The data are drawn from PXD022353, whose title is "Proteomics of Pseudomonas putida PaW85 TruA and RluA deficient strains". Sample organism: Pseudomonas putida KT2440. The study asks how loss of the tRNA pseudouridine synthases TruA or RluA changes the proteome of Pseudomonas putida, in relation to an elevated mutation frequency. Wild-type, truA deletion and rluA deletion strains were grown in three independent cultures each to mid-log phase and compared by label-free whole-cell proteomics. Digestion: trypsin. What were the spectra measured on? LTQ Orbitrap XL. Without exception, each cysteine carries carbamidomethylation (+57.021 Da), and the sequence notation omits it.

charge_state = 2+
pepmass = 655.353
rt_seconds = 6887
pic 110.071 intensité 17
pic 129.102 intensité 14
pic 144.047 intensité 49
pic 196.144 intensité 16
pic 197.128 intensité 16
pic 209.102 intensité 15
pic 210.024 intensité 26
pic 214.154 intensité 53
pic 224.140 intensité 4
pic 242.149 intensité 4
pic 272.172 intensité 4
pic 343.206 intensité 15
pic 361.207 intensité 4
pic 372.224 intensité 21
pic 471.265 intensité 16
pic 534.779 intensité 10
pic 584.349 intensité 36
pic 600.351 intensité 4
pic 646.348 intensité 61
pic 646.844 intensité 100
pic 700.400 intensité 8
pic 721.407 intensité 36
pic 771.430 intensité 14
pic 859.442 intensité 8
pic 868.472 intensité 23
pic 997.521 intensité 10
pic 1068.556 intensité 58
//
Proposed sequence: QIAEFHLQAPR (confident)
PTMs: none; Formula: C59H92N18O16; Explained intensity: 70%; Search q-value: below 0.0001; From protein: Aminoglycoside phosphotransferase domain-containing protein (PP_4684, Q88DY4); Protein positions: 135-145; Neutral mass: 1308.691 Da; Order not shown by the fragments: Q1-I2, P10-R11
Matched peaks:
110.071: immonium H
214.154: a2
224.140: b2-H2O
242.149: b2
272.172: y2
343.206: y3
361.207: y6 2+
471.265: y4
534.779: y9 2+
584.349: y5
646.348: p-H2O 2+
646.844: p-NH3 2+
721.407: y6
868.472: y7
997.521: y8
1068.556: y9